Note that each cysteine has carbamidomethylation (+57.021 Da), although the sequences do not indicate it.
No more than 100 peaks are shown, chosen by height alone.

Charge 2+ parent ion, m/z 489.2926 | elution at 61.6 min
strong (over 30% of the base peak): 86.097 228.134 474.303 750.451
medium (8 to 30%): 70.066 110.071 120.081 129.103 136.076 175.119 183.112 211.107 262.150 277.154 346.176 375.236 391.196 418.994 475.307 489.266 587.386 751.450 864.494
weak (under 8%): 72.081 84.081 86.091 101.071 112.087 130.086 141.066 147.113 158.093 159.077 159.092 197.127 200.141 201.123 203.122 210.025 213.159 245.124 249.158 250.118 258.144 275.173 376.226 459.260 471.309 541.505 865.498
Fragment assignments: 175.119 y1, 262.150 y2, 375.236 y3, 474.303 y4, 587.386 y5, 750.451 y6, 864.494 y7, 228.134 b2, 391.196 b3, 158.093 y1-17, 245.124 y2-17, 211.107 b2-17, 200.141 a2, 183.112 internal LS-18, 201.123 internal LS, 213.159 internal LV, 249.158 internal YL-28, 277.154 internal YL, 376.226 internal YLV, 72.081 Imm-V, 86.097 Imm-L/I, 112.087 Imm-R-17, 136.076 Imm-Y, 475.307 y4 isotope, 751.450 y6 isotope, 865.498 y7 isotope
Putative peptide: LNYLVLSR 99%
Elemental formula: C45H76N12O12; Calculated monoisotopic mass: 976.5706 Da; Precursor error: +0.1 ppm; Explained intensity: 72%; Organism: Dreissena polymorpha; Order not fixed by the main ion series: none

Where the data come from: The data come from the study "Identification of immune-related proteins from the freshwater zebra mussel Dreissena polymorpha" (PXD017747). The sample is from Dreissena polymorpha. The peptides result from digestion with trypsin. Spectra were acquired on Q Exactive HF.